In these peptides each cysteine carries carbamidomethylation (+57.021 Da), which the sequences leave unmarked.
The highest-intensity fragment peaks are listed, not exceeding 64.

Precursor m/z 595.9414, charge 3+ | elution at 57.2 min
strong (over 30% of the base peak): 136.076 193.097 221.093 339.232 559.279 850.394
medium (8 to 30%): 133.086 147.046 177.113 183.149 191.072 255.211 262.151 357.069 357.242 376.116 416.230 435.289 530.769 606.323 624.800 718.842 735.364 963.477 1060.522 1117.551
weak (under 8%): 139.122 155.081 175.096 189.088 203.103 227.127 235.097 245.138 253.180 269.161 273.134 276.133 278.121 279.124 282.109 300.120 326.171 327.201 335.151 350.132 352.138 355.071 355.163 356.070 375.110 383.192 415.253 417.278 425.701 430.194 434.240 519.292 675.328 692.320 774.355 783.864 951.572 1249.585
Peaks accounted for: 136.076 -> Imm-Y | 155.081 -> int. GP | 189.088 -> int. ST | 193.097 -> a2 | 221.093 -> b2 | 262.151 -> y2 | 326.171 -> int. PID | 350.132 -> b3 | 383.192 -> int. GPID | 425.701 -> y7(2+) | 519.292 -> y4 | 530.769 -> y9(2+) | 559.279 -> y10(2+) | 606.323 -> y5 | 624.800 -> y11(2+) | 675.328 -> y12(2+) | 718.842 -> y13(2+) | 735.364 -> y6 | 774.355 -> y14-H2O(2+) | 850.394 -> y7 | 963.477 -> y8 | 1060.522 -> y9 | 1117.551 -> y10
First choice: GYESTMGPIDESKESR (confidence 0.99)
Modified residues: none; Chemical formula: C73H116N20O30S; Mass error: +7.7 ppm; Intensity explained: 60%; Cleavages seen: 12 of 15

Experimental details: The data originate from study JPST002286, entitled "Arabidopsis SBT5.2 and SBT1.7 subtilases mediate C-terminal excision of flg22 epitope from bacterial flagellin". Apoplastic fluid or o-chlorophenol-extracted culture medium proteins (or gel pieces) reduced with TCEP, alkylated, Lys-C/trypsin digested, C18 desalted; flagellin digests extracted without trypsin. Nano-LC C18, Q Exactive DDA, HCD top10. Digested with trypsin. How were the spectra acquired? On Q Exactive, using HCD.